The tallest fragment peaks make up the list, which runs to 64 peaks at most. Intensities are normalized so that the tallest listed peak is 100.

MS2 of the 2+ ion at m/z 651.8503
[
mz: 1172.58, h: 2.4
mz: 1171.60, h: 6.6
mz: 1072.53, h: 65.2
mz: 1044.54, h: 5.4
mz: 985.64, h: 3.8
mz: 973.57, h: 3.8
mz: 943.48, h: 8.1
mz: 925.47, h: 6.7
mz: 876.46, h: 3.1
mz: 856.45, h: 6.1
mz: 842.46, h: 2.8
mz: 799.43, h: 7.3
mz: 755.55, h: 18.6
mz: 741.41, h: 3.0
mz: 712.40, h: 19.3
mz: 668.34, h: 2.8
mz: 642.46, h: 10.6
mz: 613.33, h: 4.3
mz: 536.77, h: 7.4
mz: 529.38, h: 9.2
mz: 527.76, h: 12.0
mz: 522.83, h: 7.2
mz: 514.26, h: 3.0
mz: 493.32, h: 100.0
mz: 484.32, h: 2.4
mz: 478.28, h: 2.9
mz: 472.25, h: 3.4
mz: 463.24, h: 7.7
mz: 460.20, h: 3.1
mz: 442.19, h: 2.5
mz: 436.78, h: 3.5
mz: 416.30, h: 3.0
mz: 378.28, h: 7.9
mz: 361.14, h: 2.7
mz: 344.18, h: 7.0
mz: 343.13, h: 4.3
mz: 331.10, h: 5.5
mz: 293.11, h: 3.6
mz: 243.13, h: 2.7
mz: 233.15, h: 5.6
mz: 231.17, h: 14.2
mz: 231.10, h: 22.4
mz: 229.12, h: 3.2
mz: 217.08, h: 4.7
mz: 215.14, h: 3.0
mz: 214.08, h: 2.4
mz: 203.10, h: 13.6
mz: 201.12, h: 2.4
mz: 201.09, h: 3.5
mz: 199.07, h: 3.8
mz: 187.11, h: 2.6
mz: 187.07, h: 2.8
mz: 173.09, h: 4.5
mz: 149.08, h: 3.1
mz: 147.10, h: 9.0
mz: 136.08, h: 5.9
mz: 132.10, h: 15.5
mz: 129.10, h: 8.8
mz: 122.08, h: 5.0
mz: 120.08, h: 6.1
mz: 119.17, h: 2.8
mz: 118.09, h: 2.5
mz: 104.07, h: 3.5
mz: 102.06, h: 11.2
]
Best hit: IERDVVSGSEVL (high)
Modified residues: none
Formula: C55H95N15O21
Calculated monoisotopic mass: 1301.6827 Da
Error: +2.6 ppm
Bonds covered: 9 of 11
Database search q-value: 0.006
Protein's organism: Homo sapiens
Precursor neutral mass: 1301.686 Da
Fragment assignments: 102.06 -> imm E, 132.10 -> y1, 215.14 -> a2, 231.17 -> y2, 243.13 -> b2, 361.14 -> SGSE internal, 463.24 -> b9-H2O++, 472.25 -> b9++, 514.26 -> b4, 527.76 -> b10-H2O++, 536.77 -> b10++, 613.33 -> b5, 712.40 -> b6, 799.43 -> b7, 856.45 -> b8, 925.47 -> b9-H2O, 943.48 -> b9, 1044.54 -> a10, 1072.53 -> b10, 1171.60 -> b11, 1172.58 -> y11-NH3

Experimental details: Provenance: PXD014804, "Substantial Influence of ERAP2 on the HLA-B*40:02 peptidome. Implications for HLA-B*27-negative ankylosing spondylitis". Taxon: Homo sapiens. Conditions of this sample: strain: HMy2.C1R transfected with HLA-B*40:02; material: B lymphoblastoid cells; extract: HLA class I-bound peptides (W6/32 immunoaffinity, acid elution). Sample preparation did not include digestion with a protease. Fragment spectra were generated by HCD and measured on Q Exactive.